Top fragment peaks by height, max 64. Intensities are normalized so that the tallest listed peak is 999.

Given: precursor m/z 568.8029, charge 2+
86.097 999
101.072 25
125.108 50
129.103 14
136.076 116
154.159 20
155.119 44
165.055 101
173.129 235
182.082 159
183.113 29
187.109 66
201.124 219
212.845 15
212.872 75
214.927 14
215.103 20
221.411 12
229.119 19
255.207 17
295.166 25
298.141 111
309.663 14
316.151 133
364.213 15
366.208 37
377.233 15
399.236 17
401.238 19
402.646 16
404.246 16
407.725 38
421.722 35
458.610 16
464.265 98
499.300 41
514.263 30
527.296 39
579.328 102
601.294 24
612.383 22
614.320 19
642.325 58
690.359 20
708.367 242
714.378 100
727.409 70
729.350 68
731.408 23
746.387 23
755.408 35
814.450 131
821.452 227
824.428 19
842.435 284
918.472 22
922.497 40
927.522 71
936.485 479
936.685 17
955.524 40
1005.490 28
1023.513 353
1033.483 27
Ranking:
1. LSDIERQIY [99%]
Formula: C50H81N13O17; Precursor error: +3.4 ppm; Cleavages seen: 8 of 8; Source protein: Deoxyribose-phosphate aldolase (DERA, Q9Y315); Residues: 294-302
Peak assignments:
y1+	182.08
y2+	295.17
y4+	579.33
y5+	708.37
y6+	821.45
y7+	936.49
y8+	1023.51
b2+	201.12
b3+	316.15
b6+	714.38
b7+	842.44
b7++	421.72
b8+	955.52
y5-H2O+	690.36
y7-H2O+	918.47
y8-H2O+	1005.49
b2-H2O+	183.11
b3-H2O+	298.14
b7-H2O+	824.43
a2+	173.13
a8+	927.52
int DI	229.12
int IER	399.24
int DIER	514.26
int IERQ	527.30
imm L/I	86.10
imm Q	101.07
imm Y	136.08

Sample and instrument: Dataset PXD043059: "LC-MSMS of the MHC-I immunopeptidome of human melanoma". The origin of the sample is Homo sapiens. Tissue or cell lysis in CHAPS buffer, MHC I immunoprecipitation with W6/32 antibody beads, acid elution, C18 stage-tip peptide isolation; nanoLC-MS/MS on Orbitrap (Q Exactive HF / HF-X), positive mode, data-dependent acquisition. Experimental condition: extract: MHC class I immunoprecipitated peptides. The experiment did not involve protease digestion of the sample.